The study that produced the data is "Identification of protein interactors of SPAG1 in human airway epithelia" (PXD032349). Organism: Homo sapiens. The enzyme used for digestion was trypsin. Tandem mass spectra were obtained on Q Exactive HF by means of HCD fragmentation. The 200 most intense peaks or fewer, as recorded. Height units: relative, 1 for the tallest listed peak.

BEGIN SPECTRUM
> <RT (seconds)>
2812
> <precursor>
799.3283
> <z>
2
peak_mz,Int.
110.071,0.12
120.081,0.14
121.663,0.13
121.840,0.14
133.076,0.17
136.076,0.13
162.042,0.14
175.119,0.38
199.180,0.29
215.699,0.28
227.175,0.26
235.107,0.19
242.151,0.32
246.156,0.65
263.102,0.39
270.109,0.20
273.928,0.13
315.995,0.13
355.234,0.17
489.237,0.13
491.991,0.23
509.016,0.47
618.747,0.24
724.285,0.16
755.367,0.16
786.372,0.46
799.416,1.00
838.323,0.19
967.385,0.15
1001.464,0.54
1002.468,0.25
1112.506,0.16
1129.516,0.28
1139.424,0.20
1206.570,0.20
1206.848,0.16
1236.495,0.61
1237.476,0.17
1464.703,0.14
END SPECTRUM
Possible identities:
1. FDVPGDENAEM[Dioxidation]DAR - 85%
2. another sequence or form - 15%
PTMs: dioxidation on M11; Chemical formula: C64H96N18O28S; Theoretical neutral mass: 1596.6362 Da; Precursor mass error: +3.6 ppm; Organism: Homo sapiens; Precursor neutral mass: 1596.642 Da; Order not shown by the fragments: F1-D2, G5-D6, A9-M11
Assigned peaks: y2 246.16 | y11 1236.50 | b2 263.10 | y1 175.12 | y11++ 618.75 | y10 1139.42 | internal PGD 270.11 | a2 235.11 | y7 838.32 | b11 1237.48 | y6 724.29 | y8 967.39 | Imm-F 120.08